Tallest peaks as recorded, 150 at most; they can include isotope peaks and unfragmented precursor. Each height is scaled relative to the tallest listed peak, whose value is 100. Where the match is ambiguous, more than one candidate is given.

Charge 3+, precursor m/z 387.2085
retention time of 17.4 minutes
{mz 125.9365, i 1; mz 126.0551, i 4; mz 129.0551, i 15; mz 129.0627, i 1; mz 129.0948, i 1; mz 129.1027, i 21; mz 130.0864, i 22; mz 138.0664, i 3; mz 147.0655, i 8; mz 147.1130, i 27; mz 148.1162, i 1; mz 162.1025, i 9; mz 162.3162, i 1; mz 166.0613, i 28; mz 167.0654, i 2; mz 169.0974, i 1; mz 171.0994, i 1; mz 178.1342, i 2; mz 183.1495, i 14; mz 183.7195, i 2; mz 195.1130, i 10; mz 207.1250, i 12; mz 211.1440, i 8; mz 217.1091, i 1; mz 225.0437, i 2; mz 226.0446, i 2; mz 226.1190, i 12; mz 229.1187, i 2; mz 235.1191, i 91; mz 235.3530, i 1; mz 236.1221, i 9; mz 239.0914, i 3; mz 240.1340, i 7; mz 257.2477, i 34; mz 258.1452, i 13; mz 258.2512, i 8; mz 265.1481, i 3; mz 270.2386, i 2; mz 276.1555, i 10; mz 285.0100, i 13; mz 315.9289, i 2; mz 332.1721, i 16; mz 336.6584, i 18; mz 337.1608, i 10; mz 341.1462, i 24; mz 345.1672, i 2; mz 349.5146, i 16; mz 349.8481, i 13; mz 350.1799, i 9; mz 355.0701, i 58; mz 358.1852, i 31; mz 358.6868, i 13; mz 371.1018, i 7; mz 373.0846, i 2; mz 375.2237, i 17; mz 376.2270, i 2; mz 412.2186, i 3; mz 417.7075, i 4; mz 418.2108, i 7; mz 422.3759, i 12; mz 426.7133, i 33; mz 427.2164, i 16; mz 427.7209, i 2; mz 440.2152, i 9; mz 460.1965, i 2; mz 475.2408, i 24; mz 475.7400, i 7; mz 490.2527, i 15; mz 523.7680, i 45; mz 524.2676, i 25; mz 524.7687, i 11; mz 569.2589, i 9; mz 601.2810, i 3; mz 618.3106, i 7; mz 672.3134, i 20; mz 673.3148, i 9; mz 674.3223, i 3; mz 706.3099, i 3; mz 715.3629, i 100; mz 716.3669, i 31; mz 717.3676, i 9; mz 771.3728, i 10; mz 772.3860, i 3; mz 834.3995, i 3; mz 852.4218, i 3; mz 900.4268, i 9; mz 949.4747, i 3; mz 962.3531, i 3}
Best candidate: IPPHPQDVEK
Conf.: 0.99
Mods: none
Molecular formula: C52H82N14O16
Share of listed intensity explained: 72%
Bonds covered: 9 of 9
Protein's organism: Homo sapiens
Residues the ladder does not order: none
What each peak is:
y1-H2O: 129.1027
y1-NH3: 130.0864
y1: 147.1130
y1 M+1: 148.1162
a2: 183.1495
PP internal: 195.1130
PH-CO internal: 207.1250
b2: 211.1440
PQ internal: 226.1190
VE internal: 229.1187
PH internal: 235.1191
PH internal M+1: 236.1221
y2-H2O: 258.1452
y2: 276.1555
PPH internal: 332.1721
PQD internal: 341.1462
y9+++: 349.5146
y9+++ M+1: 349.8481
y9+++ M+2: 350.1799
y6++: 358.1852
y6++ M+1: 358.6868
y3: 375.2237
y3 M+1: 376.2270
y7-H2O++: 417.7075
y7++: 426.7133
y7++ M+1: 427.2164
y7++ M+2: 427.7209
PQDV internal: 440.2152
y8++: 475.2408
y8++ M+1: 475.7400
y4: 490.2527
y9++: 523.7680
y9++ M+1: 524.2676
y9++ M+2: 524.7687
PQDVE internal: 569.2589
y5-NH3: 601.2810
y5: 618.3106
PPHPQD internal: 672.3134
PPHPQD internal M+1: 673.3148
PHPQDV internal: 674.3223
y6: 715.3629
y6 M+1: 716.3669
y6 M+2: 717.3676
y7: 852.4218
y8: 949.4747

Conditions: Source species: Homo sapiens. Sample conditions: method: LC-MS/MS Q Exactive. Fragmented by HCD.